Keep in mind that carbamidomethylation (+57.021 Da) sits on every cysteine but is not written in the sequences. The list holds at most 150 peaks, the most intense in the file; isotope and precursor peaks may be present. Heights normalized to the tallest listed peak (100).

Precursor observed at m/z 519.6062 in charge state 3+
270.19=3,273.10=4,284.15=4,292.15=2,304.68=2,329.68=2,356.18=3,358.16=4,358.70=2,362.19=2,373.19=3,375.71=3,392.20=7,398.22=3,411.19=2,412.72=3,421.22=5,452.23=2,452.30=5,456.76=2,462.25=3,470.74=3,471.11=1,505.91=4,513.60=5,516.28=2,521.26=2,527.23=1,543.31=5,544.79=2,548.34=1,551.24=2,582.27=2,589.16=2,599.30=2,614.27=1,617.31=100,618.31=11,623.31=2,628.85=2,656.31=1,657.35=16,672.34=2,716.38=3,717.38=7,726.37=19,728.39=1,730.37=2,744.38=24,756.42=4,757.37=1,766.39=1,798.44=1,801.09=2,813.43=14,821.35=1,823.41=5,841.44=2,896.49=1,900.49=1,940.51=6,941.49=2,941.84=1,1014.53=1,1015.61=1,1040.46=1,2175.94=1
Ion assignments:
y4 392.20
y6 +PQ 617.31
y7 +V 716.38
y8 +P 813.43
b2 +IR 270.19
b4 +LC 543.31
b5 +N 657.35
b6 +S 744.38
b7 +P 841.44
b7^2 421.22
b8 +V 940.51
b6-H2O 726.37
b8-NH3^2 462.25
prec-H2O^3 513.60
Best match: IRLCNSPVPQMGGK
How sure: 99%
Other contenders: -
Modified residues: only the fixed ones | Calculated mass: 1555.7963 Da | Mass error: +0.3 ppm | Bond coverage: 7 of 13 | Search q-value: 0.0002 | Protein: Thrombospondin-2 (THBS2, P35442) | Location: 461-474 | Organism: Homo sapiens | Observed mass: 1555.797 Da

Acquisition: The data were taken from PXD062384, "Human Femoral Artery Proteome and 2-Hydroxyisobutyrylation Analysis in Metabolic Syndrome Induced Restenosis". The sample under study is from Homo sapiens. Protease for the digest: trypsin. The spectra were recorded on timsTOF Pro. The software merged each recognised isotope cluster into one peak at charge 1.